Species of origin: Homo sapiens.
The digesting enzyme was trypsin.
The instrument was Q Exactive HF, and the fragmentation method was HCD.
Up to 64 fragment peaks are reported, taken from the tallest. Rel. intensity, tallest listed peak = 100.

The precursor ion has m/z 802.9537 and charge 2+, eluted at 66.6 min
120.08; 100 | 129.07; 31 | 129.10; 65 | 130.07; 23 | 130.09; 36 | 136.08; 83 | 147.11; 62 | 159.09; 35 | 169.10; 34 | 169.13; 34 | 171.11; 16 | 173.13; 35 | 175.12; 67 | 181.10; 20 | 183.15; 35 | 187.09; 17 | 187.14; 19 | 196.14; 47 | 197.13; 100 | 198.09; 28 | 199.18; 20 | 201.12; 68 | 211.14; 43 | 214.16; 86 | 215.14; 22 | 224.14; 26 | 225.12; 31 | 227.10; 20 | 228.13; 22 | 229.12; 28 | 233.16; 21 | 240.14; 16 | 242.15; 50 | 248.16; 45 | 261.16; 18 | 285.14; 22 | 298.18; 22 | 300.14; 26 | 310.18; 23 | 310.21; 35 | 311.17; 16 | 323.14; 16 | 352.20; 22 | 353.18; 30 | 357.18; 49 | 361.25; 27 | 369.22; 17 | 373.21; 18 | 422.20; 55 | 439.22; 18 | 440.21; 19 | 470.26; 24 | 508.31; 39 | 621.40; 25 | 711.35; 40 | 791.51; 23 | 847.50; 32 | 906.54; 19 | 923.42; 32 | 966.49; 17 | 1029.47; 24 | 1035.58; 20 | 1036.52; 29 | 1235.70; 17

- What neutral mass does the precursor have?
  The calculation (m/z − 1.00728) × 2 returns 1603.893 Da.

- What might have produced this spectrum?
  {"QIQSLEN(+0.98)GILFLTK": "99%"}

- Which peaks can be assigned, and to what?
  y(1) +K at 147.11, y(2) +T at 248.16, y(3) +L at 361.25, y(4) +F at 508.31, y(5) +L at 621.40, y(7) +GI at 791.51, y(8) +N(+0.98) at 906.54, y(9) +E at 1035.58, y(11) +SL at 1235.70, b(2) +QI at 242.15, y(1)-H2O at 129.10, y(1)-NH3 at 130.09, b(2)-H2O at 224.14, b(2)-NH3 at 225.12, b(3)-H2O at 352.20, b(3)-NH3 at 353.18, b(4)-H2O at 439.22, b(4)-NH3 at 440.21, b(9)-H2O at 966.49, a(2) at 214.16, imm F at 120.08

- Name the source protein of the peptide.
  PAN2-PAN3 deadenylation complex catalytic subunit PAN2 (PAN2, Q504Q3), residues 121 to 134.

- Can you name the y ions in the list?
  y1, y2, y3, y4, y5, y7, y8, y9 and y11.

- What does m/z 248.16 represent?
  Identity of m/z 248.16: y(2) - the last 2 residues (TK), charge 1+.

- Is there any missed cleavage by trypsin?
  None were missed.